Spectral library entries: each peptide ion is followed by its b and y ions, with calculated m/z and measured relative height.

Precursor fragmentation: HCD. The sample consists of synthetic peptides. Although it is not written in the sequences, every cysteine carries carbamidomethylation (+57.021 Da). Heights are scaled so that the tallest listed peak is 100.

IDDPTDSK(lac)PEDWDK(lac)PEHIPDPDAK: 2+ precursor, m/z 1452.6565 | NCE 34
[147.1128] 4 "y1"
[218.1499] 26 "y2"
[333.1768] 5 "y3"
[344.1452] 7 "b3"
[430.2296] 100 "y4"
[542.2457] 6 "b5"
[642.3093] 65 "y6"
[657.2726] 8 "b6"
[744.3046] 11 "b7"
[755.3934] 10 "y7"
[892.4523] 13 "y8"
[944.4207] 19 "b8"
[1118.5476] 25 "y10"
[1318.6637] 10 "y11"
[1960.8923] 12 "y16"

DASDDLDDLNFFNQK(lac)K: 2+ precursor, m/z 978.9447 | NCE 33
[147.1128] 40 "y1"
[187.0713] 93 "b2"
[274.1034] 38 "b3"
[347.2289] 96 "y2"
[389.1303] 30 "b4"
[475.2875] 33 "y3"
[504.1573] 47 "b5"
[589.3304] 100 "y4"
[617.2413] 21 "b6"
[732.2682] 14 "b7"
[736.3988] 83 "y5"
[847.2952] 13 "b8"
[883.4672] 69 "y6"
[997.5101] 93 "y7"
[1110.5942] 34 "y8"
[1225.6212] 44 "y9"
[1340.6481] 66 "y10"
[1453.7322] 15 "y11"
[1568.7592] 9 "y12"

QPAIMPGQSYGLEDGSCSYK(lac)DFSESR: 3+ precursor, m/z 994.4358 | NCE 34
[175.1190] 52 "y1"
[226.1186] 13 "b2"
[262.1510] 63 "y2"
[297.1557] 12 "b3"
[391.1936] 23 "y3"
[410.2398] 9 "b4"
[470.7222] 6 "y7++"
[478.2256] 68 "y4"
[541.2803] 32 "b5"
[625.2940] 84 "y5"
[695.3545] 10 "b7"
[740.3210] 100 "y6"
[823.4131] 11 "b8"
[910.4451] 13 "b9"
[940.4371] 83 "y7"
[1103.5004] 49 "y8"
[1130.5299] 30 "b11"
[1190.5323] 79 "y9"
[1243.6140] 6 "b12"
[1494.6166] 24 "y12"